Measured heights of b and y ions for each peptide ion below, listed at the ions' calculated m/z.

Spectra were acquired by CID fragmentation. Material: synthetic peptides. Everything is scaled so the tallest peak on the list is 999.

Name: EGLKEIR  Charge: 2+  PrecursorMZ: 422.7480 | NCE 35
175.12 <111> = y1
288.20 <333> = y2
358.23 <999> = y6++
417.25 <333> = y3
545.34 <222> = y4

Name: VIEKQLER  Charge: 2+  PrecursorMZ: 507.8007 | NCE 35
175.12 <212> = y1
213.16 <225> = b2
299.68 <50> = b5++
304.16 <112> = y2
337.20 <75> = y5++
342.20 <150> = b3
356.22 <25> = b6++
401.72 <437> = y6++
417.25 <212> = y3
420.74 <62> = b7++
458.27 <599> = y7++
470.30 <62> = b4
545.30 <537> = y4
598.36 <87> = b5
673.40 <425> = y5
711.44 <50> = b6
802.44 <999> = y6
840.48 <137> = b7
915.53 <12> = y7

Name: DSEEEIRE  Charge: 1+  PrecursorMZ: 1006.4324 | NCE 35
417.25 <120> = y3
546.29 <70> = y4
590.19 <20> = b5
675.33 <160> = y5
703.28 <10> = b6
804.37 <20> = y6
859.38 <100> = b7
891.41 <999> = y7

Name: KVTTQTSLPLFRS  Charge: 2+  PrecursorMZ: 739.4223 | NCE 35
228.17 <30> = b2
262.15 <30> = y2
329.22 <40> = b3
409.22 <50> = y3
430.27 <30> = b4
478.77 <10> = b9++
522.30 <50> = y4
558.32 <70> = b5
619.36 <999> = y5
625.84 <10> = y11++
659.37 <60> = b6
675.37 <20> = y12++
686.90 <280> = b12++
732.44 <170> = y6
746.40 <20> = b7
819.47 <400> = y7
859.49 <400> = b8
920.52 <589> = y8
956.54 <10> = b9
1048.58 <260> = y9
1069.63 <40> = b10
1149.63 <250> = y10
1216.69 <50> = b11
1250.67 <549> = y11
1349.74 <170> = y12

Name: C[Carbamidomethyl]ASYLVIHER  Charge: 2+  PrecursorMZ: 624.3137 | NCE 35
232.08 <170> = b2
304.16 <180> = y2
319.11 <180> = b3
327.19 <20> = y5++
383.73 <20> = y6++
441.22 <659> = y3
465.26 <80> = y7++
482.17 <50> = b4
508.78 <240> = y8++
537.26 <20> = b9++
544.30 <60> = y9++
554.30 <999> = y4
595.25 <190> = b5
653.37 <839> = y5
694.32 <190> = b6
766.46 <689> = y6
807.41 <100> = b7
929.52 <380> = y7
944.47 <170> = b8
1016.55 <639> = y8
1073.51 <120> = b9
1087.59 <30> = y9

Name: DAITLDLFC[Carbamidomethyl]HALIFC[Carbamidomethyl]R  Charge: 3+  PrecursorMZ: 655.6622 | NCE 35
298.15 <20> = y4++
300.16 <70> = b3
335.15 <20> = y2
401.20 <50> = b4
458.74 <30> = y7++
482.22 <250> = y3
514.29 <30> = b5
538.76 <60> = y8++
593.78 <370> = b10++
595.30 <350> = y4
612.29 <180> = y9++
629.31 <190> = b6
668.84 <60> = y10++
685.84 <210> = b12++
708.39 <30> = y5
726.35 <280> = y11++
742.40 <280> = b7
779.42 <10> = y6
782.89 <310> = y12++
815.92 <20> = b14++
833.42 <999> = y13++
889.96 <300> = y14++
895.93 <20> = b15++
1257.59 <70> = b11
1370.68 <30> = b12

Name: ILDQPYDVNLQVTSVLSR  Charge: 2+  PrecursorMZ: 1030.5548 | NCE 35
342.20 <50> = b3
375.24 <220> = y3
470.26 <190> = b4
474.30 <90> = y4
558.82 <30> = y10++
561.34 <240> = y5
567.31 <20> = b5
662.38 <619> = y6
730.38 <70> = b6
747.40 <10> = y13++
761.45 <440> = y7
795.93 <599> = y14++
845.40 <160> = b7
859.96 <180> = y15++
889.51 <609> = y8
917.47 <110> = y16++
944.47 <290> = b8
974.01 <50> = y17++
1002.59 <330> = y9
1058.52 <60> = b9
1116.64 <999> = y10
1171.60 <170> = b10
1215.71 <350> = y11
1299.66 <120> = b11
1330.73 <300> = y12
1398.73 <160> = b12
1493.80 <100> = y13
1499.77 <40> = b13
1586.81 <20> = b14
1590.85 <999> = y14
1685.87 <60> = b15
1798.96 <50> = b16
1833.93 <10> = y16
1885.99 <20> = b17

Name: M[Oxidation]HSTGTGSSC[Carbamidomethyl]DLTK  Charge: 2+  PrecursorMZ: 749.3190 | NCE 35
248.16 <44> = y2
285.10 <466> = b2
361.24 <111> = y3
372.13 <133> = b3
473.18 <44> = b4
476.27 <44> = y4
530.20 <44> = b5
569.20 <22> = b11++
631.25 <67> = b6
636.30 <78> = y5
675.80 <144> = y13++
688.27 <33> = b7
723.33 <144> = y6
775.30 <33> = b8
810.37 <111> = y7
862.34 <22> = b9
867.39 <344> = y8
968.44 <166> = y9
1022.37 <22> = b10
1025.46 <422> = y10
1126.50 <644> = y11
1137.39 <133> = b11
1213.54 <999> = y12
1250.48 <111> = b12
1350.60 <22> = y13
1351.53 <67> = b13

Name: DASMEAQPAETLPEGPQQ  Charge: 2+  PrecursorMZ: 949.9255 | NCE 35
275.14 <10> = y2
372.19 <30> = y3
429.21 <50> = y4
534.19 <60> = b5
605.22 <80> = b6
655.30 <999> = y6
733.28 <370> = b7
768.39 <160> = y7
830.33 <30> = b8
869.44 <180> = y8
901.37 <160> = b9
998.48 <50> = y9
1030.41 <120> = b10
1069.52 <30> = y10
1131.46 <120> = b11
1166.57 <939> = y11
1244.55 <699> = b12
1294.63 <120> = y12
1365.66 <50> = y13
1470.64 <70> = b14
1494.71 <30> = y14
1527.66 <30> = b15
1752.77 <20> = b17

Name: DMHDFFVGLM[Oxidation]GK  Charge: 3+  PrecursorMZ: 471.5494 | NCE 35
204.13 <10> = y2
232.63 <10> = y4++
261.14 <100> = y5++
310.68 <180> = y6++
351.17 <60> = y3
397.15 <200> = b6++
446.69 <849> = b7++
464.25 <90> = y4
521.28 <999> = y5
531.74 <30> = b9++
605.26 <30> = b10++
620.34 <180> = y6
646.23 <30> = b5
793.30 <330> = b6
892.37 <50> = b7